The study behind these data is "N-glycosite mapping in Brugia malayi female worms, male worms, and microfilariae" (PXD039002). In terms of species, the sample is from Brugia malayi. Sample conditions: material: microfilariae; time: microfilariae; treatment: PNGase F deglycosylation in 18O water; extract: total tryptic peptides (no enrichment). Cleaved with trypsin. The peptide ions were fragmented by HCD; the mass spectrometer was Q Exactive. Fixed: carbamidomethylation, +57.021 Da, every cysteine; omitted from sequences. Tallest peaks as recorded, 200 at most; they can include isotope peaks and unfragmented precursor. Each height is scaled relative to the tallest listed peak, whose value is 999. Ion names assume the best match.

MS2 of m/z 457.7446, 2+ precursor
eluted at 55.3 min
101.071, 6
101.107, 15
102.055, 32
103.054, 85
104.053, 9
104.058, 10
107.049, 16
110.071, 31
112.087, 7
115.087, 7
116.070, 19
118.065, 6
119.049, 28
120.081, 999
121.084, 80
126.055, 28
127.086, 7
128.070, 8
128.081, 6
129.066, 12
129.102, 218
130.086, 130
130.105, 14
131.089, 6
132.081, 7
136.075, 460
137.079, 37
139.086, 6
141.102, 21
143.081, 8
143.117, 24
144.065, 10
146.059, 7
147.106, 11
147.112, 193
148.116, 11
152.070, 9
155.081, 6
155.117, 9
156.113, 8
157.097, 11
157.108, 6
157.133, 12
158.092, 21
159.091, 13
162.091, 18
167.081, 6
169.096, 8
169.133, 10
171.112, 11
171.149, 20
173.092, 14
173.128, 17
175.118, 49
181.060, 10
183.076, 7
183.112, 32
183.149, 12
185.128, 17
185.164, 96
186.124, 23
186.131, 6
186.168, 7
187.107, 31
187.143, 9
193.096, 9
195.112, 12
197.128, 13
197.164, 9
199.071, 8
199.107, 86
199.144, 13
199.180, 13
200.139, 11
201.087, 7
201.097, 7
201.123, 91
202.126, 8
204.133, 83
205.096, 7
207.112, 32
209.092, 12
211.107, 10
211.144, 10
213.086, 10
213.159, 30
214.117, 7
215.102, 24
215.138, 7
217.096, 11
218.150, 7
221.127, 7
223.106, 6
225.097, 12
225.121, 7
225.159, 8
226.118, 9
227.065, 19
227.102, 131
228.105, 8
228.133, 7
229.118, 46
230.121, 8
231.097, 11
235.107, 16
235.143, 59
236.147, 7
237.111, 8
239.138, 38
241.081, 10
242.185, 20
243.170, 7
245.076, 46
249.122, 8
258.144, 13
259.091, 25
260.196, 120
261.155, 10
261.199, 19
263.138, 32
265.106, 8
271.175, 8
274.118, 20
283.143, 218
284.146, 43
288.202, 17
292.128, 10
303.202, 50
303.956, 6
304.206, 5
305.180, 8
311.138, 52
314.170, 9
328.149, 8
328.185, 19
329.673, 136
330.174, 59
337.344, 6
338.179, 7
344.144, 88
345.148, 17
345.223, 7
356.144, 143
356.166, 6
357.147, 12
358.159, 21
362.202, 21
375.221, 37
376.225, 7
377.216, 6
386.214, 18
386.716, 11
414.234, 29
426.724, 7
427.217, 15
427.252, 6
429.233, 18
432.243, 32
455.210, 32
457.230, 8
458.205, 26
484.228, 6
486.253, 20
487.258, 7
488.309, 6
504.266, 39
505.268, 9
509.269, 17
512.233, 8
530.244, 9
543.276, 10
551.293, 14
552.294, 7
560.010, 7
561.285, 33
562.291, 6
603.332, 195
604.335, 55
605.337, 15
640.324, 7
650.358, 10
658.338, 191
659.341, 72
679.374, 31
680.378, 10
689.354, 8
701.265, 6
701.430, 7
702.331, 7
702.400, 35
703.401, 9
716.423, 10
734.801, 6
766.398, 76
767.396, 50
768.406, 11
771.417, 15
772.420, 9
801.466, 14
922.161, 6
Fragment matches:
- y1 +K, 147.11
- y2 +G, 204.13
- y3 +V, 303.20
- y4 +E, 432.24
- y5 +E, 561.29
- y6 +P, 658.34
- y6^2, 329.67
- y7 +L, 771.42
- y7^2, 386.21
- b1 +(+42.01)-T, 144.07
- y1-H2O, 129.10
- y1-NH3, 130.09
- y2-H2O, 186.12
- y2-NH3, 187.11
- y4-H2O, 414.23
- y5-H2O, 543.28
- y6-H2O, 640.32
- b2-H2O, 239.14
- a1, 116.07
- immonium K, 101.11
- immonium E, 102.06
- y1-H2O M+1, 130.11
- y1-NH3 M+1, 131.09
- y1 M+1, 148.12
- y3 M+1, 304.21
- y6^2 M+1, 330.17
- y7^2 M+1, 386.72
- y5 M+1, 562.29
- y6 M+1, 659.34
- y7 M+1, 772.42
Peptide: (+42.01)-TLPEEVGK
Estimated probability: 0.99
Other possibilities: nothing close
Theoretical neutral mass: 913.4757 Da
Mass error: -1.1 ppm
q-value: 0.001
Precursor neutral mass: 913.475 Da
Stretches of unproven order: none